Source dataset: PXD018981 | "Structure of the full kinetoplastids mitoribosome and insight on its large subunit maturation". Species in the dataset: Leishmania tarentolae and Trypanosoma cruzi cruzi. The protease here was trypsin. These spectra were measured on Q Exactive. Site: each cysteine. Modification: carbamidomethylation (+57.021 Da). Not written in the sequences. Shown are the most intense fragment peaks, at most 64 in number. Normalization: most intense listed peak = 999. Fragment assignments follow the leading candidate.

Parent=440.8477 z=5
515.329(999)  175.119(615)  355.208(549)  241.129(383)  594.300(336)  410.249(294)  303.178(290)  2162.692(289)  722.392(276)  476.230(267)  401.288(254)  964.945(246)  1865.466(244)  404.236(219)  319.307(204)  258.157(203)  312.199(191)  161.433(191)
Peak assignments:
175.119	y(1)
355.208	b(3)
241.129	b(2)-NH3
594.300	y(4)
303.178	y(2)
722.392	y(5)
258.157	b(2)
Sequence: TRPPPPRSPLEHIKYQQR, probability 0.90
Molecular formula: C98H158N32O26 | Monoisotopic mass: 2199.2025 Da | Error: -0.2 ppm | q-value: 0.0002 | Species: Leishmania tarentolae